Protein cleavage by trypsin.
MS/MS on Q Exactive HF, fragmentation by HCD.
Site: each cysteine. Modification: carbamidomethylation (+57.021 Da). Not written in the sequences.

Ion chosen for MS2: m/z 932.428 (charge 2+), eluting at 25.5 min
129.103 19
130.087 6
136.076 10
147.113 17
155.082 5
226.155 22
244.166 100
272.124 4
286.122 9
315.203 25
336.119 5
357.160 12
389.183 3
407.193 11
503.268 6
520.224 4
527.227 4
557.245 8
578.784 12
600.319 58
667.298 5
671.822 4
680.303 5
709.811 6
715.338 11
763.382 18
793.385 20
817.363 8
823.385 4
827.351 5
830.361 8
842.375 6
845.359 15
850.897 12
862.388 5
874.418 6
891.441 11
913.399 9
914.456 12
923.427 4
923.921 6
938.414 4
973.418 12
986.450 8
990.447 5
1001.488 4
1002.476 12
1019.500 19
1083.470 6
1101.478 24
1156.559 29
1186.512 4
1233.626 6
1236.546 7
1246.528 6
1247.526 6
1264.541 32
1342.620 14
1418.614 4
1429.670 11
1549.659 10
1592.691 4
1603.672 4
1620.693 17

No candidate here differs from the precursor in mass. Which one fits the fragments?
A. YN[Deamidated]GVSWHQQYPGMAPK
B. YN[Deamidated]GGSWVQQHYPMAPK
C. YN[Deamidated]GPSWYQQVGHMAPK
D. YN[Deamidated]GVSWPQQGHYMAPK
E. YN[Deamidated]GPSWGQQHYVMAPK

YN[Deamidated]GVSWHQQYPGMAPK, option A. In terms of matched b and y ions, the counts are 24 for A, 10 for B, 10 for C, 16 for D and 10 for E.

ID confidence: 0.99
Annotation:
| m/z | ion |
|---|---|
| 129.103 | y1-H2O |
| 130.087 | y1-NH3 |
| 136.076 | immonium Y |
| 147.113 | y1 |
| 155.082 | PG internal |
| 226.155 | y2-H2O |
| 244.166 | y2 |
| 272.124 | N[Deamidated]GV internal |
| 286.122 | PGM internal |
| 315.203 | y3 |
| 336.119 | b3 |
| 357.160 | PGMA internal |
| 389.183 | QYP internal |
| 503.268 | y5 |
| 557.245 | HQQY internal |
| 578.784 | y10^2 |
| 600.319 | y6 |
| 671.822 | y11^2 |
| 709.811 | b12^2 |
| 715.338 | y12^2 |
| 763.382 | y7 |
| 793.385 | y14^2 |
| 817.363 | a7 |
| 827.351 | b7-H2O |
| 845.359 | b7 |
| 850.897 | y15^2 |
| 874.418 | y8-NH3 |
| 891.441 | y8 |
| 923.427 | prec-H2O^2 |
| 923.921 | prec-NH3^2 |
| 973.418 | b8 |
| 1002.476 | y9-NH3 |
| 1019.500 | y9 |
| 1083.470 | b9-H2O |
| 1101.478 | b9 |
| 1156.559 | y10 |
| 1236.546 | a10 |
| 1246.528 | b10-H2O |
| 1247.526 | b10-H2O M+1 |
| 1264.541 | b10 |
| 1418.614 | b12 |
| 1429.670 | y12 |
| 1549.659 | b13 |
| 1592.691 | a14 |
| 1603.672 | b14-NH3 |
| 1620.693 | b14 |